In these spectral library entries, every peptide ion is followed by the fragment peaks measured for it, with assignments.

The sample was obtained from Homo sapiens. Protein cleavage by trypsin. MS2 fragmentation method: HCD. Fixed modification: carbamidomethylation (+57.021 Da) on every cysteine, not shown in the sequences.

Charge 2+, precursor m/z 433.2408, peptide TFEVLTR
110.072[110];
120.081[365] (F immonium);
127.087[44];
129.103[145];
130.087[57];
136.076[131];
141.102[27];
143.118[26];
147.113[71];
149.024[45];
155.081[28];
158.095[38] (y1-NH3+);
159.092[26];
166.087[94];
169.098[29];
173.129[25];
175.119[217] (y1+);
176.107[71];
177.102[65];
183.113[41];
186.124[67];
187.144[22] (internal LT-CO);
199.181[45];
201.124[53] (internal EV-CO);
203.119[38];
204.136[39];
205.118[23];
208.954[276];
210.951[320];
212.947[32];
215.140[31] (internal LT);
221.129[999] (a2+);
226.083[14];
226.119[26];
229.119[27] (internal EV);
231.114[29] (b2-H2O+);
249.123[168] (b2+);
251.151[23];
259.140[74] (y2-NH3+);
266.162[25];
276.167[57] (y2+);
277.119[43] (internal FE);
284.171[27];
285.135[34];
287.149[27];
320.919[70];
322.917[45];
324.144[24];
327.657[22];
372.225[36] (y3-NH3+);
378.167[40] (b3+);
389.252[138] (y3+);
451.266[32];
466.278[23];
470.215[23];
488.320[374] (y4+);
516.317[47];
599.257[36];
599.352[119] (y5-H2O+);
607.319[23];
617.363[750] (y5+);
635.387[14];
639.382[25];
764.432[34] (y6+)
Probability correct: 0.99

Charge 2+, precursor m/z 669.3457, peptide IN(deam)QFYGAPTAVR
120.080[67] (F immonium);
127.086[123];
128.070[105];
129.101[145];
130.086[56];
136.075[206] (Y immonium);
147.113[93];
159.092[83];
175.119[275] (y1+);
199.108[94] (internal PT);
201.124[60] (a2+);
209.092[54];
213.087[128];
229.118[132] (b2+);
231.113[60];
235.107[53];
244.093[190] (internal N(deam)Q);
246.144[52];
248.139[85];
252.098[56];
275.175[57];
275.208[57];
283.143[52] (internal FY-CO);
284.124[120];
311.139[63] (internal FY);
342.129[52];
345.224[100] (y3+);
357.177[278] (b3+);
391.161[89] (internal N(deam)QF);
409.208[62];
440.261[79];
492.209[58];
526.297[96] (y5-NH3+);
543.325[469] (y5+);
546.283[96] (y10-H2O++);
614.362[119] (y6+);
618.326[156];
671.383[894] (y7+);
705.367[56];
727.388[52];
728.391[77];
762.391[53];
776.404[78];
816.424[63];
833.426[73];
834.447[999] (y8+);
904.462[52];
981.516[567] (y9+);
1038.449[57];
1092.549[84] (y10-NH3+);
1109.573[129] (y10+);
1224.600[157] (y11+)
Probability correct: 0.99